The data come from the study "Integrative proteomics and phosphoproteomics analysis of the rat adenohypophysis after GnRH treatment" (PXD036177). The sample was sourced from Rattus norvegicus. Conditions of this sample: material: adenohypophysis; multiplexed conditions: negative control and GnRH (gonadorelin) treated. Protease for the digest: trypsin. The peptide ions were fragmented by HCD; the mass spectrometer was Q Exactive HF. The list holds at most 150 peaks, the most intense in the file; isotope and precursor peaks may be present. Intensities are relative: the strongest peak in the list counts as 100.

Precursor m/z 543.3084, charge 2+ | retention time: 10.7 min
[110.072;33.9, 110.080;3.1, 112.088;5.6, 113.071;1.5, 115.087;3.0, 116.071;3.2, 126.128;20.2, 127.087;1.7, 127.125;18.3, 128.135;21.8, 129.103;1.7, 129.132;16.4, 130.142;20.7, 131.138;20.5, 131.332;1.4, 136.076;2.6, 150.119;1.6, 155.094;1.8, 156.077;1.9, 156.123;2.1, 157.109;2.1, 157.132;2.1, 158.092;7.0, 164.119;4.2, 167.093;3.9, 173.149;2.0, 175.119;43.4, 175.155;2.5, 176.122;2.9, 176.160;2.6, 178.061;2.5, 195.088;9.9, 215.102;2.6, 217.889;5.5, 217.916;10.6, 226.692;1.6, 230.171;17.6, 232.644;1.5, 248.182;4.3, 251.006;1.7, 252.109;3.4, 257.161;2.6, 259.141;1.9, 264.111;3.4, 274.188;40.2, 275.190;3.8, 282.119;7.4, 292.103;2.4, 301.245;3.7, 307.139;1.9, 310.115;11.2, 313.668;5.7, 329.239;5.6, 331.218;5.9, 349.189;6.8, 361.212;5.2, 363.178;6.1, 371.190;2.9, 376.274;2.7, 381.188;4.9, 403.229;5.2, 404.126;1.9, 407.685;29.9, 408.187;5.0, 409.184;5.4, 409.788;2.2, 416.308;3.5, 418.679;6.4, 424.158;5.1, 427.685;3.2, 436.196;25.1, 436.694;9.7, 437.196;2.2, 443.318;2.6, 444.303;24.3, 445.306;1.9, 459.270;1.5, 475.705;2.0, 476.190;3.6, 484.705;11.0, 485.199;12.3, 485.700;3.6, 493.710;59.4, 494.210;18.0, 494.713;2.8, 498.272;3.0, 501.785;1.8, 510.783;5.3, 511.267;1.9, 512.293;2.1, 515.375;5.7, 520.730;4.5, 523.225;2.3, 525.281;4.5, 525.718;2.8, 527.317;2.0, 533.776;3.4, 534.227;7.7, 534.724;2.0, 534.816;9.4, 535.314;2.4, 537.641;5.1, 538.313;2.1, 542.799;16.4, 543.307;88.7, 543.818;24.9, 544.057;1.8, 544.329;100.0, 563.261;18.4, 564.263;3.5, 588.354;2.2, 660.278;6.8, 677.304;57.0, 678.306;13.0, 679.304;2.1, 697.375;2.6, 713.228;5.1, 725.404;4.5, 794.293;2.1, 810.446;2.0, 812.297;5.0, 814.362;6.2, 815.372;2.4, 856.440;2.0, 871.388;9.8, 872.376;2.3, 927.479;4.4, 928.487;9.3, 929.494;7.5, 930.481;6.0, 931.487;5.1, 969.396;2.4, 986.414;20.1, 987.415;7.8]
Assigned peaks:
  110.07 imm. H
  112.09 imm. R-NH3
  126.13 reporter ion
  127.13 reporter ion
  128.14 reporter ion
  129.13 reporter ion
  130.14 reporter ion
  131.14 reporter ion
  157.11 y1-H2O
  158.09 y1-NH3
  175.12 y1
  176.12 y1+i
  230.17 whole tag
  259.14 y2-NH3
  349.19 b4(2+)
  361.21 b1
  498.27 b2
  543.31 precursor(2+)
  588.35 y5
  697.38 b4
  725.40 y6
  810.45 b5
Top hit: (+229.16)-MHQAITR
Confidence: strong
Modifications: a TMT 6/10/11-plex tag on the N-terminus; Theoretical neutral mass: 1084.6014 Da; Precursor mass error: +0.7 ppm; Matched intensity: 29%; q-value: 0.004; Order not fixed by the main ion series: Q3-A4